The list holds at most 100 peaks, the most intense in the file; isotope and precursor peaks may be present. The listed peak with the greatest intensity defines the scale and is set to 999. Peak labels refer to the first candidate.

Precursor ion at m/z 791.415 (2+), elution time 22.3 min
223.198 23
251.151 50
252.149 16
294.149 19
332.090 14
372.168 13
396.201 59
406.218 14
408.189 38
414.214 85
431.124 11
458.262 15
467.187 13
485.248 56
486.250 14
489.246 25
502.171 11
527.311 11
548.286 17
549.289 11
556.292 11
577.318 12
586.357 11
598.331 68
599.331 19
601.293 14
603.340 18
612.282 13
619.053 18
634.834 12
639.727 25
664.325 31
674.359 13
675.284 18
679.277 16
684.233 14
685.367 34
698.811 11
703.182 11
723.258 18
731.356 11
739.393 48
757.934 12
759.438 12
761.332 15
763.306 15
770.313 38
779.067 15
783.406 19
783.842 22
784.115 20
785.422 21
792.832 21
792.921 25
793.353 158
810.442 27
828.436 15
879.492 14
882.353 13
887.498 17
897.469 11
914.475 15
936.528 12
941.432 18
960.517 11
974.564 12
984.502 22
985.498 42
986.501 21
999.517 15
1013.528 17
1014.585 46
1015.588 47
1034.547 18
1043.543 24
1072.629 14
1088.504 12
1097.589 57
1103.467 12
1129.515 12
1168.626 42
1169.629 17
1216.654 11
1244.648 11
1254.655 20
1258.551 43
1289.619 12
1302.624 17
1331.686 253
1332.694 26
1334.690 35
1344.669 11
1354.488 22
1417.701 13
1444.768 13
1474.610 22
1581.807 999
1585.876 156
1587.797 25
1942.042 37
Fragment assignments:
739.393 → y(7)
810.442 → y(8)
897.469 → y(9)
984.502 → y(10)
1097.589 → y(11)
1168.626 → y(12)
1331.686 → y(13)
1444.768 → y(14)
251.151 → b(2)
414.214 → b(3)
485.248 → b(4)
598.331 → b(5)
685.367 → b(6)
914.475 → b(9)
396.201 → b(3)-18
1254.655 → b(13)-18
1417.701 → b(14)-18
486.250 → b(4)+i
599.331 → b(5)+i
1169.629 → y(12)+i
1332.694 → y(13)+i
Call: HIYAISSAALSASYK
Assignment confidence: 99%
Modified residues: none | Molecular formula: C72H112N18O22 | Monoisotopic mass: 1580.8199 Da | Share of listed intensity explained: 26% | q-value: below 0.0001 | Protein match: Apolipoprotein B-100 (APOB, P04114) | Taxon: Homo sapiens | Order not shown by the fragments: L10-K15

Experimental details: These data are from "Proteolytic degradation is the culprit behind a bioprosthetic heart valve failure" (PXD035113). The biological source of the sample is Homo sapiens. The digest was prepared with trypsin. Acquired on maXis.